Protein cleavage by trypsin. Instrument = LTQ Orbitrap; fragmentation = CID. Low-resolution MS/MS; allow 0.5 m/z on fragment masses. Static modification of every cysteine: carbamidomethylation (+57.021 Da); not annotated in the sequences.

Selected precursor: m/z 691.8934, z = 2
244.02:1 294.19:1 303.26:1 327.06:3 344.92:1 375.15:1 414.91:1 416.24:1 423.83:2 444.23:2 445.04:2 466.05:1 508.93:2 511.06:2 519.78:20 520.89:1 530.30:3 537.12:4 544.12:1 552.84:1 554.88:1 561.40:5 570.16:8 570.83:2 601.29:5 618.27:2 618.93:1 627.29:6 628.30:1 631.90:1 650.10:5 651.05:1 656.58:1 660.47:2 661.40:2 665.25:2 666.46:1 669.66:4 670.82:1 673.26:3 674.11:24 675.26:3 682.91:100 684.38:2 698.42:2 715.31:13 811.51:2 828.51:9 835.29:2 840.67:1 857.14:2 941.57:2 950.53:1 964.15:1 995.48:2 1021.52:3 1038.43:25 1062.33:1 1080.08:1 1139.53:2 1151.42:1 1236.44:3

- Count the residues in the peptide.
  Peptide length = 12 residues.

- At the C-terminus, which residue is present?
  Lysine (K)

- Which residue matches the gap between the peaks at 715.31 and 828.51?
  Delta = 113.20; match: leucine or isoleucine (L/I) (residue mass 113.08).

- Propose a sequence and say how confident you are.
  ENTPLLNANIRK (confidence 0.99)

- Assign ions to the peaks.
  530.30 -> y4 | 601.29 -> y5 | 715.31 -> y6 | 828.51 -> y7 | 1038.43 -> y9 | 519.78 -> y9++ | 570.16 -> y10++ | 627.29 -> y11++ | 1236.44 -> b11 | 698.42 -> y6-NH3 | 811.51 -> y7-NH3 | 1021.52 -> y9-NH3 | 561.40 -> y10-H2O++ | 327.06 -> b3-H2O | 537.12 -> b5-H2O | 650.10 -> b6-H2O | 682.91 -> precursor-H2O++ | 651.05 -> b6-H2O 13C

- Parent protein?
  Oligopeptide transport system substrate-binding protein (C8U37_10833, A0A2T5IKW5), residues 311 to 322.